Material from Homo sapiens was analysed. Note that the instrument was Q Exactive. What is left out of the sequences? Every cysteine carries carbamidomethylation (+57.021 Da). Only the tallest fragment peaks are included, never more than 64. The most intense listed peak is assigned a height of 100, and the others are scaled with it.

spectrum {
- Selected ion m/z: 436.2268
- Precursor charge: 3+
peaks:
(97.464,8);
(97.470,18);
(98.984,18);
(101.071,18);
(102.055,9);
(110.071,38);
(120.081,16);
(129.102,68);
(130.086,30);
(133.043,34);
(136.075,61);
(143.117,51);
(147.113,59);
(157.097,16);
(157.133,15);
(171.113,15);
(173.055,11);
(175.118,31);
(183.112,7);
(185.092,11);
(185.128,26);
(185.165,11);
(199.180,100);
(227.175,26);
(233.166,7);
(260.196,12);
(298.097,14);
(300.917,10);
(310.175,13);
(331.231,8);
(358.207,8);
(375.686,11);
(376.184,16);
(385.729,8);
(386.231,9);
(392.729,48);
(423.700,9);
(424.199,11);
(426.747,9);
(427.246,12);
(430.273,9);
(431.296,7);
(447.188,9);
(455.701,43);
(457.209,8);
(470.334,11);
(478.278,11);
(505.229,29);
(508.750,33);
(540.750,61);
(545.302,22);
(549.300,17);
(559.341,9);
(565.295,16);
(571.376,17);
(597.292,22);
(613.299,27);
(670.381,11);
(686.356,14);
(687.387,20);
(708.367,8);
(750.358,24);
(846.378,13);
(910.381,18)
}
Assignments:
y1: 147.11
y2: 310.18
y3: 457.21
y5: 613.30
y6: 750.36
y6^2: 375.69
y7: 910.38
y7^2: 455.70
y8^2: 505.23
y9^2: 540.75
y10^2: 597.29
b2: 227.18
y1-H2O: 129.10
y1-NH3: 130.09
y5-CH4SO: 549.30
y6-CH4SO: 686.36
y7-CH4SO: 846.38
y7-CH4SO^2: 423.70
y7-NH3^2: 447.19
y9-CH4SO^2: 508.75
y10-CH4SO^2: 565.30
a2: 199.18
internal AV-CO: 143.12
internal GV: 157.10
internal LA-CO: 157.13
internal AV: 171.11
internal LA: 185.13
internal CH: 298.10
imm H: 110.07
imm C(cam): 133.04
imm Y: 136.08
What it could be:
  ILAVCHGVM(ox)YK: 0.99
Mods: oxidation on M9
Molecular formula: C58H95N15O15S2
Theoretical neutral mass: 1305.6574 Da
Source protein: Gamma-tubulin complex component 4 (TUBGCP4, Q9UGJ1)
Precursor neutral mass: 1305.659 Da
Residues whose order the peaks leave open: G7-V8